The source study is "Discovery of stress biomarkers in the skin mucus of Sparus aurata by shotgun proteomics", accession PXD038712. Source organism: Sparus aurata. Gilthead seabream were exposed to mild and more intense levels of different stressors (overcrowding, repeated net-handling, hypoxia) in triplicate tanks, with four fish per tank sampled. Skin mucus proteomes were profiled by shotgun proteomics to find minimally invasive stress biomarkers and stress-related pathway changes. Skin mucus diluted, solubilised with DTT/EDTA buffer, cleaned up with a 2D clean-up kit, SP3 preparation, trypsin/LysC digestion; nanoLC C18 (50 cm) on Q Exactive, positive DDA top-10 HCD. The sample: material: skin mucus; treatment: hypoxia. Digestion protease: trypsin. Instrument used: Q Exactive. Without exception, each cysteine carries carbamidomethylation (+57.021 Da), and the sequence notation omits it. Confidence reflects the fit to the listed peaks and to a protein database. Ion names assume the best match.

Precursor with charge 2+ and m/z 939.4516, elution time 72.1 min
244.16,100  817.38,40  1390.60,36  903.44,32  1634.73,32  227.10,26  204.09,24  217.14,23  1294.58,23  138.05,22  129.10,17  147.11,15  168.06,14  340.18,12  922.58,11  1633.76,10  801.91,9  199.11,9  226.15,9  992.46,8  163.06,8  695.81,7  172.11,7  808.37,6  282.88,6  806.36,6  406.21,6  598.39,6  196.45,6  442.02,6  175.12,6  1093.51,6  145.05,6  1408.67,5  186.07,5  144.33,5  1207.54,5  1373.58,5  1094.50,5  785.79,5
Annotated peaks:
y1 +K	147.11
y2 +P	244.16
y6	806.36
y8 +SV	992.46
y9 +T	1093.51
y10 +N	1207.54
y11 +S	1294.58
y14 +PEL	1633.76
y14 2+	817.38
b14	1634.73
y1-H2O	129.10
y2-H2O	226.15
y14-H2O 2+	808.37
a2	217.14
int PE-CO	199.11
int PE	227.10
int IPE	340.18
Candidate peptides: {"MIPELSNTSVCMRDPK": "confident, 99%"}
Modified residues: only the fixed ones | Chemical formula: C77H132N22O26S3 | Mass error: +2.2 ppm | Intensity explained: 59% | Protein match: 5'-nucleotidase (NT5C3B, A0A671XPD1) | Protein positions: 8-23 | Taxon: Sparus aurata | Precursor neutral mass: 1876.889 Da